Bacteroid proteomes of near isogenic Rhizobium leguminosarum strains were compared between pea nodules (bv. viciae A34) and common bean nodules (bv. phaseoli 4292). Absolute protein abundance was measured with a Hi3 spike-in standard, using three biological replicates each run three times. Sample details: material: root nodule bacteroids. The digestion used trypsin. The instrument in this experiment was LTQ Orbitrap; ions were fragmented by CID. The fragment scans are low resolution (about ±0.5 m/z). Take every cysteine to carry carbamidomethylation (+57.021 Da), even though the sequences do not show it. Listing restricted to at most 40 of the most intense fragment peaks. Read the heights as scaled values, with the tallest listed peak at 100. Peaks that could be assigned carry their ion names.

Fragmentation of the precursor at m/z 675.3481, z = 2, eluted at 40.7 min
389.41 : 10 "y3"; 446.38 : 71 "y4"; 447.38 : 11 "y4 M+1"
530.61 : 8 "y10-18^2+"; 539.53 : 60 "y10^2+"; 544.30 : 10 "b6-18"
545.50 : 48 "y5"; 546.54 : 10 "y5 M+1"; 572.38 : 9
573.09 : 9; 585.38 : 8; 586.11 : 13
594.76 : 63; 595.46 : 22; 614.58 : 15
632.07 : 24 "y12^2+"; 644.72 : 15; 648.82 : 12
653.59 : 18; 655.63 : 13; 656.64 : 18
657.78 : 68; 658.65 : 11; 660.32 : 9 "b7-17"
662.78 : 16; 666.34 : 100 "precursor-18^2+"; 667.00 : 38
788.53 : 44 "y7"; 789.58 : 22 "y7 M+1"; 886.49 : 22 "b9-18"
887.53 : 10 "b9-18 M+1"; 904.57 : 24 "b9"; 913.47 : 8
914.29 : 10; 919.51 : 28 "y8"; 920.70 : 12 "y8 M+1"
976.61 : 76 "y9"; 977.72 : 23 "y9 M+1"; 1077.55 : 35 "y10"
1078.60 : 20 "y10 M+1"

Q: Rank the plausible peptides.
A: SGQTGMDKVGTLR
Confidence in the match: 99%

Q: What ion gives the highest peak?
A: m/z: 666.34 | Ion: precursor-18^2+ | Description: the whole peptide after loss of water

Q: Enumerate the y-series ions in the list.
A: y3, y4, y5, y7, y8, y9, y10 and y12.

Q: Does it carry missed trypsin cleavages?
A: Yes, 1; the enzyme did not cut after K8.